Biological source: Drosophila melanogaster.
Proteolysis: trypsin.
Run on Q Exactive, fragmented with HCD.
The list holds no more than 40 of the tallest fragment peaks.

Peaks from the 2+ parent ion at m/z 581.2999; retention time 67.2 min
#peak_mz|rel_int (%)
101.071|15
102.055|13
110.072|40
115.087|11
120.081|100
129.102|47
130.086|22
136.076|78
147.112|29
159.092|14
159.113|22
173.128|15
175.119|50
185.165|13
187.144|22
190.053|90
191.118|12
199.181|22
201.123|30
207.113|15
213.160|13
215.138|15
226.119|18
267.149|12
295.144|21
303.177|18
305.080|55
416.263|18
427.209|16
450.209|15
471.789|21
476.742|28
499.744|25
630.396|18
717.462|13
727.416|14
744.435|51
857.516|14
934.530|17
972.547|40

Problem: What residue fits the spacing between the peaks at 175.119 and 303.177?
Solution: For a gap of 128.058, the match is glutamine (Q), with residue mass 128.059.

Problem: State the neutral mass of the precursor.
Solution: Result 1160.585 Da; calc: (m/z − 1.00728) × 2.

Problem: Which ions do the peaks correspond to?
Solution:
* 175.119 = y1+ +R
* 303.177 = y2+ +Q
* 416.263 = y3+ +L
* 630.396 = y5+ +TL
* 744.435 = y6+ +N
* 857.516 = y7+ +L
* 972.547 = y8+ +D
* 190.053 = b1+ +[Acetyl]-M[Oxidation]
* 305.080 = b2+ +D
* 727.416 = y6-NH3+
* 101.071 = immonium Q

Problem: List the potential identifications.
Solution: [Acetyl]-M[Oxidation]DLNTLLQR
Posterior probability: 99%
Alternatives: none

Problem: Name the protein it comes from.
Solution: Nuclear pore protein (Nup93-2, Q9VFE7), residues 1 to 9.

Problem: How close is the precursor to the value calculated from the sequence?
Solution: -0.6 ppm, based on a calculated m/z of 581.3003.

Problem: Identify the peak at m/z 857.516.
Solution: m/z 857.516: y7+, the last 7 residues (LNTLLQR), charge 1+.

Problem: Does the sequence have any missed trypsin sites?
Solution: Count: 0.